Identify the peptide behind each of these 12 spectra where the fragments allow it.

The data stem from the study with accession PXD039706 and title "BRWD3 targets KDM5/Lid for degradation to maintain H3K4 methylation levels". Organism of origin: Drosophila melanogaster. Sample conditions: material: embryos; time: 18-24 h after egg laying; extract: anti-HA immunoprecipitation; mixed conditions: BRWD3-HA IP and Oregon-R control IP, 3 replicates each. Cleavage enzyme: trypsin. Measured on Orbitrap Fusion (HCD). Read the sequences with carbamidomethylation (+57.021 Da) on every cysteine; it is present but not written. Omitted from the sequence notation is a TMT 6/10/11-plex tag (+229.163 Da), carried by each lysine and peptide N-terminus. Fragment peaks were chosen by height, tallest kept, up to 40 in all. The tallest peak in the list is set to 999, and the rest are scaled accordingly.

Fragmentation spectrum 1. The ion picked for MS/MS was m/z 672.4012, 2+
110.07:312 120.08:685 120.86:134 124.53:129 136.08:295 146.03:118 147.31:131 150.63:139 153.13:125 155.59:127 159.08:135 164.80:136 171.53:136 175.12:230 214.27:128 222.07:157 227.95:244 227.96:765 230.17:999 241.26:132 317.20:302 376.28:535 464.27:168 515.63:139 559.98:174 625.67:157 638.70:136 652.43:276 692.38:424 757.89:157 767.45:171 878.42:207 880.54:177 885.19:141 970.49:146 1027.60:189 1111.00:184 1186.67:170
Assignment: SFIDYLK (confidence 98%)
What each peak is:
* 120.08 = Imm-F
* 136.08 = Imm-Y
* 230.17 = whole tag
* 317.20 = b1
* 376.28 = y1
* 464.27 = b2
* 652.43 = y3
* 692.38 = b4
* 767.45 = y4
* 880.54 = y5
* 1027.60 = y6

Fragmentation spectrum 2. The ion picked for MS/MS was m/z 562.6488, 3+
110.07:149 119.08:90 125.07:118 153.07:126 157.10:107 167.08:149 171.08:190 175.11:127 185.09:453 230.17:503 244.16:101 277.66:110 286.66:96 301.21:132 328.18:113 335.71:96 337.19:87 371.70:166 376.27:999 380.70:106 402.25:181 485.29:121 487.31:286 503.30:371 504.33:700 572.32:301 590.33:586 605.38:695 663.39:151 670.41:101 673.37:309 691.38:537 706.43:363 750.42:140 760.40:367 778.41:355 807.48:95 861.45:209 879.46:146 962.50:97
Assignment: ATTSTSTTTTQK (confidence 99%)
What each peak is:
* 230.17 = whole tag
* 244.16 = y2-17^2+
* 301.21 = b1
* 376.27 = y1
* 402.25 = b2
* 485.29 = b3-18
* 487.31 = y2-17
* 503.30 = b3
* 504.33 = y2
* 572.32 = b4-18
* 590.33 = b4
* 605.38 = y3
* 663.39 = a5
* 673.37 = b5-18
* 691.38 = b5
* 706.43 = y4
* 750.42 = a6
* 760.40 = b6-18
* 778.41 = b6
* 807.48 = y5
* 861.45 = b7-18
* 879.46 = b7
* 962.50 = b8-18

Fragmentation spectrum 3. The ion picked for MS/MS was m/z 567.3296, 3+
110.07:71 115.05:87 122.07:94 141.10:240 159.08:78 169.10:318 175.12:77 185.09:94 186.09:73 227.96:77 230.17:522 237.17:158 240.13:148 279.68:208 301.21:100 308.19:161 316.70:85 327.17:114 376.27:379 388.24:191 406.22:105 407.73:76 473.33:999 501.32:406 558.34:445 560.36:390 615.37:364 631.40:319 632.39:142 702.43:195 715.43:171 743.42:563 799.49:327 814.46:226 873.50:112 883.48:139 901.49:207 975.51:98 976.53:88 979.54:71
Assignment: ASIGGQASPAASPK (confidence 99%)
What each peak is:
* 115.05 = internal-GG
* 141.10 = internal-PA-28
* 159.08 = internal-AS
* 169.10 = internal-PA
* 185.09 = internal-SP
* 186.09 = internal-GQ
* 230.17 = whole tag
* 237.17 = y2^2+
* 240.13 = internal-PAA
* 301.21 = b1
* 327.17 = internal-ASPA
* 376.27 = y1
* 388.24 = b2
* 473.33 = y2
* 501.32 = b3
* 558.34 = b4
* 560.36 = y3
* 615.37 = b5
* 631.40 = y4
* 702.43 = y5
* 715.43 = a6
* 743.42 = b6
* 799.49 = y6
* 814.46 = b7
* 873.50 = a8
* 883.48 = b8-18
* 901.49 = b8

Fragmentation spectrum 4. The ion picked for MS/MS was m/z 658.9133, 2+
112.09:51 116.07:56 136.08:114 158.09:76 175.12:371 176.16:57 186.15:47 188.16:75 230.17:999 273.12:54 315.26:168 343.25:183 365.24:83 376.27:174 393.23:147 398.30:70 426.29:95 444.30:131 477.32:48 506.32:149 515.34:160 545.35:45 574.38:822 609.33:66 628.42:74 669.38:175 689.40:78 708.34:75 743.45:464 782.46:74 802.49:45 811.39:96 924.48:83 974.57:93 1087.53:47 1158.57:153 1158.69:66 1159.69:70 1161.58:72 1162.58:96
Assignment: ITALDPTK (confidence 99%)
What each peak is:
* 230.17 = whole tag
* 315.26 = a1
* 343.25 = b1
* 376.27 = y1
* 393.23 = y5-17^2+
* 426.29 = b2-18
* 444.30 = b2
* 477.32 = y2
* 515.34 = b3
* 574.38 = y3
* 628.42 = b4
* 689.40 = y4
* 743.45 = b5
* 802.49 = y5
* 974.57 = y7

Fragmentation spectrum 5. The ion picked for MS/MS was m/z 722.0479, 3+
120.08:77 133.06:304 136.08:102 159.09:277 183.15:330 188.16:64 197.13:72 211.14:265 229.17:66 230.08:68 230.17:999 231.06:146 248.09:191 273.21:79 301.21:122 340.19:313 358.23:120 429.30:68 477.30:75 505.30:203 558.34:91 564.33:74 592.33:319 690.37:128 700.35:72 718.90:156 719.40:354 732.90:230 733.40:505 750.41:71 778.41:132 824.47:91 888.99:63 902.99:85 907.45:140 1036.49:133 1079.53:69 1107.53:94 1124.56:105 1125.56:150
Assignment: AGFSWEEAKPLEIDN (confidence 99%)
What each peak is:
* 120.08 = Imm-F
* 133.06 = y1
* 159.09 = Imm-W
* 230.08 = y2-18
* 230.17 = whole tag
* 231.06 = y2-17
* 248.09 = y2
* 273.21 = a1
* 301.21 = b1
* 340.19 = internal-PLE
* 358.23 = b2
* 477.30 = a3
* 505.30 = b3
* 558.34 = internal-EAK
* 564.33 = a4
* 592.33 = b4
* 700.35 = y6
* 732.90 = b9^2+
* 750.41 = a5
* 778.41 = b5
* 907.45 = b6
* 1036.49 = b7
* 1079.53 = a8
* 1107.53 = b8

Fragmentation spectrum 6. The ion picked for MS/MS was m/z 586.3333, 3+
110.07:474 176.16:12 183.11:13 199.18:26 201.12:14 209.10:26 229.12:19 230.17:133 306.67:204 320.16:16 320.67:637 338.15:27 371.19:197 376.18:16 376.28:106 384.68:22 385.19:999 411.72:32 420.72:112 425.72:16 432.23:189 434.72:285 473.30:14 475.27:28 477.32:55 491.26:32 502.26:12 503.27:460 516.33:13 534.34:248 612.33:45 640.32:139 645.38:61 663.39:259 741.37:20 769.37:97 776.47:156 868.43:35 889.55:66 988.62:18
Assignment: SDAHEVLIEGTK (confidence 99%)
What each peak is:
* 110.07 = Imm-H
* 201.12 = internal-EV-28
* 209.10 = internal-AH
* 229.12 = internal-EV
* 230.17 = whole tag
* 320.67 = b4^2+
* 338.15 = internal-AHE
* 376.18 = b5-18^2+
* 376.28 = y1
* 385.19 = b5^2+
* 425.72 = b6-18^2+
* 432.23 = b2
* 434.72 = b6^2+
* 475.27 = a3
* 477.32 = y2
* 491.26 = b7^2+
* 503.27 = b3
* 516.33 = y3-18
* 534.34 = y3
* 612.33 = b9^2+
* 640.32 = b4
* 645.38 = y4-18
* 663.39 = y4
* 741.37 = a5
* 769.37 = b5
* 776.47 = y5
* 868.43 = b6
* 889.55 = y6
* 988.62 = y7

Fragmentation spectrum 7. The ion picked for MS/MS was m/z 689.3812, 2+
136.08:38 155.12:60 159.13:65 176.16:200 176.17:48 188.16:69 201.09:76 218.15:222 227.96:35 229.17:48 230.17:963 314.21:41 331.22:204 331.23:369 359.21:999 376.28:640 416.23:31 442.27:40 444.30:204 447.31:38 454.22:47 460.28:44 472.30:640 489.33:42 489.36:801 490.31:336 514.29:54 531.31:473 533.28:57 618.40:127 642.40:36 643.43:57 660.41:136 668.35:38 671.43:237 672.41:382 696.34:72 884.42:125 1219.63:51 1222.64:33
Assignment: GEVCGGNVK (confidence 50%) or EGVCGGNVK (confidence 5%) or something else (confidence 45%)
These differ by one swap of neighbours.
What each peak is (first sequence):
* 230.17 = whole tag
* 376.28 = y1
* 416.23 = b2

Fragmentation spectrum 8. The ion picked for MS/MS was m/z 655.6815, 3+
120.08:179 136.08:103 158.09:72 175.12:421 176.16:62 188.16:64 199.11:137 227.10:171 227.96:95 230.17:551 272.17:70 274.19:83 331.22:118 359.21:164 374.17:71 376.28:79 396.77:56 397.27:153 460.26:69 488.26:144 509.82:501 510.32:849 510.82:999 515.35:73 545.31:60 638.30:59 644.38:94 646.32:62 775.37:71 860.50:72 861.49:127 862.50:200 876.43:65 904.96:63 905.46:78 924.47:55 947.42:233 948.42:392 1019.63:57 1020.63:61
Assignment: EETGEGDPEFIKR (confidence 99%)
What each peak is:
* 120.08 = Imm-F
* 158.09 = y1-17
* 175.12 = y1
* 230.17 = whole tag
* 331.22 = a1
* 359.21 = b1
* 374.17 = internal-PEF
* 396.77 = y4^2+
* 460.26 = a2
* 488.26 = b2
* 509.82 = y6^2+
* 515.35 = y2-17
* 646.32 = b4
* 775.37 = b5
* 947.42 = b7

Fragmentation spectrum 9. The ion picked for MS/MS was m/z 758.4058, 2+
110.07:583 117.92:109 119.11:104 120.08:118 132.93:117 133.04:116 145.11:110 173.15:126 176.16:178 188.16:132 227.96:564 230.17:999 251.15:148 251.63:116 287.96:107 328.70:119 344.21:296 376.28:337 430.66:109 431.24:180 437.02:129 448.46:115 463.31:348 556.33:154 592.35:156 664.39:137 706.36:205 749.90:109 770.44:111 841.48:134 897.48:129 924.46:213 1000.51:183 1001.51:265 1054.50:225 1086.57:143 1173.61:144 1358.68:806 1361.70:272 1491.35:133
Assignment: NSTSSFAESK (confidence 99%)
What each peak is:
* 120.08 = Imm-F
* 230.17 = whole tag
* 344.21 = b1
* 376.28 = y1
* 431.24 = b2
* 463.31 = y2
* 592.35 = y3
* 706.36 = b5
* 897.48 = y6
* 924.46 = b7

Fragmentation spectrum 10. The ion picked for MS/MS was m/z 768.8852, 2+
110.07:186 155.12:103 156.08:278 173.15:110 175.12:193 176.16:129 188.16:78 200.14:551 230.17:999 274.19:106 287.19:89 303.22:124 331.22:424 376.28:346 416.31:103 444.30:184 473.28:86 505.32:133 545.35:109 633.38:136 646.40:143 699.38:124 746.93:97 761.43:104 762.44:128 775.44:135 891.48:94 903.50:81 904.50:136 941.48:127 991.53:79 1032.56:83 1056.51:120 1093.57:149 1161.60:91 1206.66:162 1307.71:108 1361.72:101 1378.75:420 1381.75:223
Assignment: SCNNTNLTEVR (confidence 60%) or something else (confidence 40%)
What each peak is:
* 175.12 = y1
* 230.17 = whole tag
* 274.19 = y2

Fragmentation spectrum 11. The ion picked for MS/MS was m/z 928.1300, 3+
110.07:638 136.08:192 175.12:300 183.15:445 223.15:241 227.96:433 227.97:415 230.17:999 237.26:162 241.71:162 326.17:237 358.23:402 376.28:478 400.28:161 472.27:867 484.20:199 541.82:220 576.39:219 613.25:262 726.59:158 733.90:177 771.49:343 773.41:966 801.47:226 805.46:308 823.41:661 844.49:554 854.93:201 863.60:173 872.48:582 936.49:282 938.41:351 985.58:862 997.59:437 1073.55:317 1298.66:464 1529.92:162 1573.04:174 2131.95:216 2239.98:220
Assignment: QNPFGVPLDGDDPQHIGWIYER (confidence 90%)
What each peak is:
* 110.07 = Imm-H
* 136.08 = Imm-Y
* 175.12 = y1
* 230.17 = whole tag
* 326.17 = internal-PLD
* 358.23 = b1
* 472.27 = b2
* 613.25 = internal-PLDGDD
* 773.41 = b5
* 823.41 = y6
* 844.49 = a6
* 872.48 = b6
* 936.49 = y7
* 1073.55 = y8
* 1298.66 = y10

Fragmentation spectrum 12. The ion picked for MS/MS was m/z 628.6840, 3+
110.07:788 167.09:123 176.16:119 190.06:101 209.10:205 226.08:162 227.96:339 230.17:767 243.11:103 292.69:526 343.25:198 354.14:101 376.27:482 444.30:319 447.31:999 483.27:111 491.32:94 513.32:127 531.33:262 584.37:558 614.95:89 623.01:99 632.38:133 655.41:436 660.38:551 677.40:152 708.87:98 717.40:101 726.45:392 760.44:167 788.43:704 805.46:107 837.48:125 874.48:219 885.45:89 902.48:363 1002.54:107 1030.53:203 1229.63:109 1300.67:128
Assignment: LTSEQNQQAAHAK (confidence 99%)
What each peak is:
* 110.07 = Imm-H
* 209.10 = internal-AH
* 230.17 = whole tag
* 243.11 = internal-QN
* 292.69 = y3^2+
* 343.25 = b1
* 376.27 = y1
* 444.30 = b2
* 447.31 = y2
* 483.27 = y7-17^2+
* 513.32 = b3-18
* 531.33 = b3
* 584.37 = y3
* 623.01 = p-17^3+
* 632.38 = a4
* 655.41 = y4
* 660.38 = b4
* 726.45 = y5
* 760.44 = a5
* 788.43 = b5
* 837.48 = y6-17
* 874.48 = a6
* 885.45 = b6-17
* 902.48 = b6
* 1002.54 = a7
* 1030.53 = b7
* 1229.63 = b9
* 1300.67 = b10